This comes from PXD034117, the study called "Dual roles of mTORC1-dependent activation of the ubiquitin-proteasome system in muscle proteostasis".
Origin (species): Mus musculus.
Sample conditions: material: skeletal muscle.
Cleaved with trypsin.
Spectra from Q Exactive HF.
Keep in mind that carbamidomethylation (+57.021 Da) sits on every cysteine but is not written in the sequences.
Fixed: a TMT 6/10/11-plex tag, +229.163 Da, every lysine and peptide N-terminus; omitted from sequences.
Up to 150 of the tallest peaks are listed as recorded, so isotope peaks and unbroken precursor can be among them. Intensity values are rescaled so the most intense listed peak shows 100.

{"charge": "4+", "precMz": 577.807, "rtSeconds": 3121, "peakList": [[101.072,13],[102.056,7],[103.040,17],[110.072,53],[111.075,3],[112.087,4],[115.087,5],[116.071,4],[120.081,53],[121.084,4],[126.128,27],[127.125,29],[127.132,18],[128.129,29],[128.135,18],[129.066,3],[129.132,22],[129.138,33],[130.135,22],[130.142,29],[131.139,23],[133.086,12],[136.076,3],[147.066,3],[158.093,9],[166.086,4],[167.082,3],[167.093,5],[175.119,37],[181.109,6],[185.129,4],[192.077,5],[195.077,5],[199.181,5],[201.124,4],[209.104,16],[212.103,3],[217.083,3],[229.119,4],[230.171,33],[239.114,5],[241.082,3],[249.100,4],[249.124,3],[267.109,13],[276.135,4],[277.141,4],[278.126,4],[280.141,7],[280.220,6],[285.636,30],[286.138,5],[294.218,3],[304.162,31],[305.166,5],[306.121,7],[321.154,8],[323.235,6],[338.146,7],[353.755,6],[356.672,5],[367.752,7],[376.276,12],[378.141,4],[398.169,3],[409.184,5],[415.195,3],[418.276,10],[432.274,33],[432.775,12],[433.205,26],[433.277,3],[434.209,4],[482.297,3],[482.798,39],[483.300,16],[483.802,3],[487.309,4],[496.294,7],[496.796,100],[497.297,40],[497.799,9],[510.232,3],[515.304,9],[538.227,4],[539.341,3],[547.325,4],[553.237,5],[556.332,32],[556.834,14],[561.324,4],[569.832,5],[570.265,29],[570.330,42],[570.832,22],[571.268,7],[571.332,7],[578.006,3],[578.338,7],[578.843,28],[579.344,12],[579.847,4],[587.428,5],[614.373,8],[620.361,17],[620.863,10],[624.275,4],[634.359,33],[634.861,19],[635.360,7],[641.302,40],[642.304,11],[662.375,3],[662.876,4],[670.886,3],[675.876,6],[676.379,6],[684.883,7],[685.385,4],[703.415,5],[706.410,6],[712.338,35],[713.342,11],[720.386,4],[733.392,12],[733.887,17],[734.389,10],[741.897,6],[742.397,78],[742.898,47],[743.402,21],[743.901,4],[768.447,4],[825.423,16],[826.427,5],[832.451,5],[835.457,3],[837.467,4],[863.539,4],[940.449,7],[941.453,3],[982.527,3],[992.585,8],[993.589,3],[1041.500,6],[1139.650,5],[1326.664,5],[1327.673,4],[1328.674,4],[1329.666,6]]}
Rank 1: KFEEFQTDLAAHEER
Assignment confidence: 0.99
Other contenders: none close
Chemical formula: C97[13C]8H160N24[15N]2O32; Calculated monoisotopic mass: 2307.1901 Da; Cleavages seen: 14 of 14; Protein's organism: Mus musculus; Observed mass: 2307.199 Da
Assigned peaks:
175.119,y1
304.162,y2
433.205,y3
570.265,y4
285.636,y4++
641.302,y5
321.154,y5++
712.338,y6
356.672,y6++
825.423,y7
940.449,y8
1041.500,y9
587.428,b1
294.218,b1++
367.752,b2++
863.539,b3
432.274,b3++
992.585,b4
496.796,b4++
1139.650,b5
570.330,b5++
634.359,b6++
684.883,b7++
742.397,b8++
158.093,y1-NH3
415.195,y3-H2O
553.237,y4-NH3
624.275,y5-NH3
561.324,b5-H2O++
675.876,b7-H2O++
733.392,b8-H2O++
733.887,b8-NH3++
181.109,internal-AH-CO
185.129,internal-LA
201.124,internal-DL-CO
209.104,internal-AH
217.083,internal-TD
229.119,internal-DL
239.114,internal-HE-CO
249.100,internal-HE-H2O
267.109,internal-HE
276.135,internal-FQ
280.141,internal-AAH
338.146,internal-AHE
409.184,internal-AAHE
101.072,immonium Q
102.056,immonium E
110.072,immonium H
112.087,immonium R-NH3
120.081,immonium F
230.171,intact tag
126.128,reporter ion
127.125,reporter ion
127.132,reporter ion
128.129,reporter ion
128.135,reporter ion
129.132,reporter ion
129.138,reporter ion
130.135,reporter ion
130.142,reporter ion
131.139,reporter ion
111.075,immonium H 13C
121.084,immonium F 13C
286.138,y4++ 13C
305.166,y2 13C
432.775,b3++ 13C
433.277,b3++ 13C2
434.209,y3 13C
497.297,b4++ 13C
497.799,b4++ 13C2
570.832,b5++ 13C
571.268,y4 13C
571.332,b5++ 13C2
634.861,b6++ 13C
635.360,b6++ 13C2
642.304,y5 13C
676.379,b7-H2O++ 13C
685.385,b7++ 13C
713.342,y6 13C
734.389,b8-NH3++ 13C
742.898,b8++ 13C
743.402,b8++ 13C2
743.901,b8++ 13C3
826.427,y7 13C
941.453,y8 13C
993.589,b4 13C